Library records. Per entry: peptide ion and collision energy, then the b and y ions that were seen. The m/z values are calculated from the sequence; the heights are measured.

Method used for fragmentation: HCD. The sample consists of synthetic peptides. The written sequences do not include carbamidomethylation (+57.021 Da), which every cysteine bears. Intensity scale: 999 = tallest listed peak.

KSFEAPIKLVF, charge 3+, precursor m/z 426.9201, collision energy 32
166.09	999	y1+
216.13	45	b2+
265.15	52	y2+
358.74	237	y6++
363.20	123	b3+
492.25	334	b4+
506.33	171	y4+
507.80	68	b9++
563.28	394	b5+
619.42	88	y5+
716.47	88	y6+
773.42	227	b7+
901.51	63	b8+

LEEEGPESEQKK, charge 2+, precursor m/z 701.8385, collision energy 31
147.11	121	y1+
243.13	951	b2+
275.21	106	y2+
372.18	341	b3+
403.27	116	y3+
423.22	50	y7++
451.73	193	y8++
501.22	140	b4+
516.25	138	y9++
532.31	77	y4+
558.24	48	b5+
580.78	591	y10++
619.34	270	y5+
645.30	324	y11++
655.29	7	b6+
748.38	42	y6+
784.34	36	b7+
845.44	527	y7+
871.37	16	b8+
902.46	999	y8+
1000.41	20	b9+
1031.50	403	y9+
1128.47	24	b10+
1160.54	531	y10+
1256.56	21	b11+
1289.59	67	y11+

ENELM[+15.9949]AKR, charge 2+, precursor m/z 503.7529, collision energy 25
175.12	569	y1+
244.09	184	b2+
303.21	190	y2+
373.14	439	b3+
374.25	247	y3+
382.21	264	y6++
439.23	999	y7++
521.29	586	y4+
634.37	715	y5+
763.41	435	y6+

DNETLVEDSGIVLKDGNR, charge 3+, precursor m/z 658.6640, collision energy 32
175.12	154	y1+
230.08	468	b2+
346.18	284	y3+
359.12	207	b3+
401.23	34	y7++
457.77	21	y8++
460.17	103	b4+
461.21	173	y4+
529.80	206	y10++
587.31	260	y11++
589.31	276	y5+
651.84	699	y12++
701.37	999	y13++
702.39	672	y6+
757.91	554	y14++
801.46	397	y7+
808.44	327	y15++
872.96	187	y16++
914.54	28	y8+
971.56	124	y9+
1058.60	106	y10+
1173.62	143	y11+
1302.66	98	y12+

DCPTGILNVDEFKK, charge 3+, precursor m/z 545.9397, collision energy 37
147.11	999	y1+
275.21	434	y2+
276.06	518	b2+
422.28	474	y3+
531.19	103	b5+
551.32	392	y4+
632.35	162	y11++
666.35	638	y5+
680.88	119	y12++
765.41	321	y6+
879.46	566	y7+
992.54	566	y8+
1105.63	96	y9+
1162.65	344	y10+
1263.69	332	y11+

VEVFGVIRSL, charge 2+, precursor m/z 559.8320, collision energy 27
132.10	6	y1+
229.12	999	b2+
294.20	1	y5++
322.71	1	y6++
328.19	337	b3+
375.24	82	y3+
396.24	46	y7++
445.78	71	y8++
450.77	15	b8++
475.26	29	b4+
488.32	177	y4+
494.28	6	b9++
510.30	9	y9++
532.28	33	b5+
587.39	66	y5+
631.34	18	b6+
644.41	467	y6+
744.43	3	b7+
791.48	463	y7+
890.55	310	y8+
900.53	12	b8+
987.56	3	b9+
1019.59	40	y9+

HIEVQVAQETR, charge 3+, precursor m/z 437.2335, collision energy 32
175.12	214	y1+
240.13	33	b4++
251.15	398	b2+
267.14	13	y4++
276.17	468	y2+
302.66	9	y5++
304.16	135	b5++
353.70	13	b6++
380.19	383	b3+
405.21	304	y3+
479.26	734	b4+
533.27	899	y4+
604.30	999	y5+
607.32	826	b5+
703.37	386	y6+
706.39	190	b6+
777.43	19	b7+
831.43	9	y7+

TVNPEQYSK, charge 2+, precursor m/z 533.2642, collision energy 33
147.11	102	y1+
201.12	573	b2+
234.14	101	y2+
315.17	102	b3+
376.18	264	y6++
397.21	159	y3+
433.21	39	y7++
525.27	216	y4+
654.31	151	y5+
751.36	999	y6+
865.41	901	y7+

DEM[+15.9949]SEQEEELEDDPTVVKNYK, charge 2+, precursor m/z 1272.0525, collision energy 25
310.18	61	y2+
392.11	51	b3+
424.22	140	y3+
552.31	196	y4+
608.19	96	b5+
651.38	216	y5+
736.25	65	b6+
750.45	73	y6+
865.29	101	b7+
948.55	999	y8+
968.46	106	y16++
994.33	135	b8+
1063.58	318	y9+
1076.50	85	y18++
1123.37	132	b9+
1150.02	155	y19++
1178.61	122	y10+
1199.00	61	b20++
1214.54	172	y20++
1236.46	97	b10+
1307.65	70	y11+
1365.50	65	b11+
1420.73	78	y12+
1595.55	75	b13+